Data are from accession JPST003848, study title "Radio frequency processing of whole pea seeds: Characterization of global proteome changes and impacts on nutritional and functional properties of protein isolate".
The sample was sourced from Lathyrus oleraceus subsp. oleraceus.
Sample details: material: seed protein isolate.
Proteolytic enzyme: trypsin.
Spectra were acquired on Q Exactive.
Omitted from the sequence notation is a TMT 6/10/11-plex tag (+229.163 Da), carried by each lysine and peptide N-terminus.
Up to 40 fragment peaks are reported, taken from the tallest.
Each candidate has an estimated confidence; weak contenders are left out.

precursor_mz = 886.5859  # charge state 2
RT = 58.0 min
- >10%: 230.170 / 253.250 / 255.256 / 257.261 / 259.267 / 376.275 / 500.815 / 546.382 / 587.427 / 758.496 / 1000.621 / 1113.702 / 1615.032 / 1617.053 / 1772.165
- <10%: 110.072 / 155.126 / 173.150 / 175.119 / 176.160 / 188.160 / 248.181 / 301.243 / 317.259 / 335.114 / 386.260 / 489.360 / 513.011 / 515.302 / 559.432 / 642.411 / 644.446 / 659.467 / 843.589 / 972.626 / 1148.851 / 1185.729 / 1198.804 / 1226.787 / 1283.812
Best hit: KGNLELLGLK
Posterior probability: 99%
PTMs: only the fixed ones; Chemical formula: C73[13C]12H149N16[15N]3O20; Calculated monoisotopic mass: 1771.1540 Da; Explained intensity: 37%; Bond coverage: 8 of 9; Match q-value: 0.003; Measured neutral mass: 1771.157 Da
Peak labels: 376.275 y1 | 489.360 y2 | 546.382 y3 | 659.467 y4 | 1185.729 y9 | 587.427 b1 | 644.446 b2 | 758.496 b3 | 1000.621 b5 | 500.815 b5 2+ | 1113.702 b6 | 1226.787 b7 | 1283.812 b8 | 642.411 b8 2+ | 559.432 a1 | 972.626 a5 | 1772.165 prec | 230.170 cleaved tag